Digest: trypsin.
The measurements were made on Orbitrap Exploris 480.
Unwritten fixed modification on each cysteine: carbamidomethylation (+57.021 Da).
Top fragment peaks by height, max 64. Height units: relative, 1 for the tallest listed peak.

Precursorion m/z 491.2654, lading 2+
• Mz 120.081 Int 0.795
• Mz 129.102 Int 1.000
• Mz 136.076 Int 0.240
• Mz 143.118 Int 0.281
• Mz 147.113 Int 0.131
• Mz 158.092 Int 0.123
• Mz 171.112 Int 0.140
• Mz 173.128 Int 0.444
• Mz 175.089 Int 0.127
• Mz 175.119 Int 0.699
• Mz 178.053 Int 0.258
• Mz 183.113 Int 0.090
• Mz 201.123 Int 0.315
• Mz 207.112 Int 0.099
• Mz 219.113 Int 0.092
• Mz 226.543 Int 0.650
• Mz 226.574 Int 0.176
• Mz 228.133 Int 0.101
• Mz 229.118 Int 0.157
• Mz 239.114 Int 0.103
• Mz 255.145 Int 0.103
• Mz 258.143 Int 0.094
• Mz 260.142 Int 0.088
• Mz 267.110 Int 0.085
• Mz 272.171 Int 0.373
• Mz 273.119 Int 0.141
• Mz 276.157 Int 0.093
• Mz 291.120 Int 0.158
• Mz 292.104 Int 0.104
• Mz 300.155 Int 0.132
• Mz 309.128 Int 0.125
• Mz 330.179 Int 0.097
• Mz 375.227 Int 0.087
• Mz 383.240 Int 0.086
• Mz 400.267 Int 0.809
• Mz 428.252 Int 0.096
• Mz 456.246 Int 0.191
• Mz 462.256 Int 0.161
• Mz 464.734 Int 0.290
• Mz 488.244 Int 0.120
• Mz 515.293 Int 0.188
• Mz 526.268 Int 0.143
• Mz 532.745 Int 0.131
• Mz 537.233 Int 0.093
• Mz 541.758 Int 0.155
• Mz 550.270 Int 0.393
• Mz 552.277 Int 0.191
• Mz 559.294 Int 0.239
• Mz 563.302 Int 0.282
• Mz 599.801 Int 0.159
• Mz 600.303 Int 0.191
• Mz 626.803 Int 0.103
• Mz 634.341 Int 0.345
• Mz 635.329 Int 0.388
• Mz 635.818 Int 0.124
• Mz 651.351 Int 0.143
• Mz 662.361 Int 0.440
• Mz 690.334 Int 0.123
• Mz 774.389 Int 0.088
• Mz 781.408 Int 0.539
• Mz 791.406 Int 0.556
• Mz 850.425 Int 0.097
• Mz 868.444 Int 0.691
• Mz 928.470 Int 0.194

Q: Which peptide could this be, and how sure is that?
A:
* ISFATSVEK | 0.99

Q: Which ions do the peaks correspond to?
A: 120.08: immonium F; 129.10: y1-H2O; 147.11: y1; 173.13: a2; 183.11: b2-H2O; 201.12: b2; 258.14: y2-H2O; 276.16: y2; 330.18: b3-H2O; 375.23: y3; 462.26: y4; 563.30: y5; 634.34: y6; 781.41: y7; 850.43: y8-H2O; 868.44: y8

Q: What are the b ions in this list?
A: b2.